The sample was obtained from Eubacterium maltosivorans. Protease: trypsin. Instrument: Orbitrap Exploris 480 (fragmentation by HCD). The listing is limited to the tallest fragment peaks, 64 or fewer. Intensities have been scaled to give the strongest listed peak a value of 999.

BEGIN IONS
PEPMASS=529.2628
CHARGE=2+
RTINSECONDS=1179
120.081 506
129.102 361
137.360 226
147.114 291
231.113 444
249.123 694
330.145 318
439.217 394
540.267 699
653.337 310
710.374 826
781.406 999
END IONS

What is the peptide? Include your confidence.
EFAGLTYEK (prob. 99%)

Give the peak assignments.
ion	m/z
y1	147.114
y3	439.217
y4	540.267
y6	710.374
y7	781.406
y1-H2O	129.102
b3-H2O	330.145
a2	249.123
imm(F)	120.081

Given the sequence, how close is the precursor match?
Error in ppm: -1.6 (calculated m/z 529.2637).

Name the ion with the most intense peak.
The ion y7 accounts for m/z 781.406: the last 7 residues (AGLTYEK), charge 1+.

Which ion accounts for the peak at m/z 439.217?
m/z 439.217 corresponds to y3, i.e. the last 3 residues (YEK), charge 1+.

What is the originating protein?
Ferredoxin (CPZ25_004095, A0A4P9C7F1), residues 148 to 156.